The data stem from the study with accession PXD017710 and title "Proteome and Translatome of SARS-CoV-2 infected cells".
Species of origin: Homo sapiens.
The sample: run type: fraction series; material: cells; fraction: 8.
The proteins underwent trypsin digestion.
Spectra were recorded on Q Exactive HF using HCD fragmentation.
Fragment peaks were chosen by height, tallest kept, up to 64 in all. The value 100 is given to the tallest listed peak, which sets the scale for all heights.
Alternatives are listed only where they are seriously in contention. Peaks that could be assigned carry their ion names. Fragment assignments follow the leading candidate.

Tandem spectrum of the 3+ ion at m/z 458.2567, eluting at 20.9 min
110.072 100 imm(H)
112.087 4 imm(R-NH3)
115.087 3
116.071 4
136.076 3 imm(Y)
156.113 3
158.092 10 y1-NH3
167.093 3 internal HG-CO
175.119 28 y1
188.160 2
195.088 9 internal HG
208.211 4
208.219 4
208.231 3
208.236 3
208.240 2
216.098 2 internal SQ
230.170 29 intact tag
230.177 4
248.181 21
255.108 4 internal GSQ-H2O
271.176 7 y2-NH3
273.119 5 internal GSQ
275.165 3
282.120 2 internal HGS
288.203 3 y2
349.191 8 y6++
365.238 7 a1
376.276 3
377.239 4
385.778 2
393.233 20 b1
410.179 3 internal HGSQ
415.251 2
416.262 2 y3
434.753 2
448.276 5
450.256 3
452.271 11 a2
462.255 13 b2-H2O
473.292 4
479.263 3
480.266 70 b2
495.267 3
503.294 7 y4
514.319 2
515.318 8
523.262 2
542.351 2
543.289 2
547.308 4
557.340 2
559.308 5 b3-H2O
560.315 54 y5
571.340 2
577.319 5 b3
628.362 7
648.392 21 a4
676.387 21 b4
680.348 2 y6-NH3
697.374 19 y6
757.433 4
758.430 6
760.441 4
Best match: [TMT6plex]-YSPVHGSQLR
Probability: 99%
Runners-up: -
Mods: a TMT 6/10/11-plex tag on the N-terminus; Precursor error: +1.5 ppm; Intensity explained: 78%; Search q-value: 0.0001; Taxon: Homo sapiens; Order taken from the database: none